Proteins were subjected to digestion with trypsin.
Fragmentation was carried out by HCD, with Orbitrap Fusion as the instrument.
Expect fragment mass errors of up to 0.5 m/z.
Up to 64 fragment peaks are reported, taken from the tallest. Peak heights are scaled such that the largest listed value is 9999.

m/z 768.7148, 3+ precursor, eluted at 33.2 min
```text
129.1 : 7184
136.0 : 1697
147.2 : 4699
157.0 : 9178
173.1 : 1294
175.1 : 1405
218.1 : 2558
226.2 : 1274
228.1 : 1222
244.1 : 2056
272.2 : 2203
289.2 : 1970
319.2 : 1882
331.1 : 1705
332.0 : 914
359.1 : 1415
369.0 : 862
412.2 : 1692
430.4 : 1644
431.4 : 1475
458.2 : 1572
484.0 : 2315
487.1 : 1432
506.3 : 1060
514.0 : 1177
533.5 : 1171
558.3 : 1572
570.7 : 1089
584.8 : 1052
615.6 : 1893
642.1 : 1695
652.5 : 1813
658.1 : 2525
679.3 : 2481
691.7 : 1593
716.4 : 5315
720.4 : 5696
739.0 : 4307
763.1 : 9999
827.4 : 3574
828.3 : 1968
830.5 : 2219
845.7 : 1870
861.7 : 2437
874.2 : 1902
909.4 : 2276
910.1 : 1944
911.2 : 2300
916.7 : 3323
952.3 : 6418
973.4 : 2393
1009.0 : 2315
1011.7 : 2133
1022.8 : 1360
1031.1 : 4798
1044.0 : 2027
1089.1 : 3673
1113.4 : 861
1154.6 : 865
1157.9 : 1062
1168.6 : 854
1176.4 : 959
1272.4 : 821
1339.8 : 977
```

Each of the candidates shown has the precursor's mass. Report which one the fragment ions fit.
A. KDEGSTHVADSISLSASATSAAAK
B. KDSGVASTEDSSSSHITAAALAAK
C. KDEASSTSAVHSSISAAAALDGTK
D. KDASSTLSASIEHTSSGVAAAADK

B, that is, KDSGVASTEDSSSSHITAAALAAK. The counts of b and y ions that match are 10 for A, 22 for B, 5 for C and 7 for D.

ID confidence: 0.99
Marked peaks:
m/z 129.1: y1-H2O
m/z 147.2: y1
m/z 218.1: y2
m/z 244.1: b2
m/z 272.2: y3-NH3
m/z 289.2: y3
m/z 331.1: b3
m/z 484.0: y10++
m/z 487.1: b5
m/z 558.3: b6
m/z 570.7: y12++
m/z 658.1: y14++
m/z 716.4: y8
m/z 763.1: parent-H2O+++
m/z 830.5: y17++
m/z 845.7: b17++
m/z 874.2: y18++
m/z 909.4: y19++
m/z 916.7: b19++
m/z 952.3: b20++
m/z 973.4: b10-NH3
m/z 1009.0: b21++
m/z 1031.1: y22++
m/z 1044.0: b22++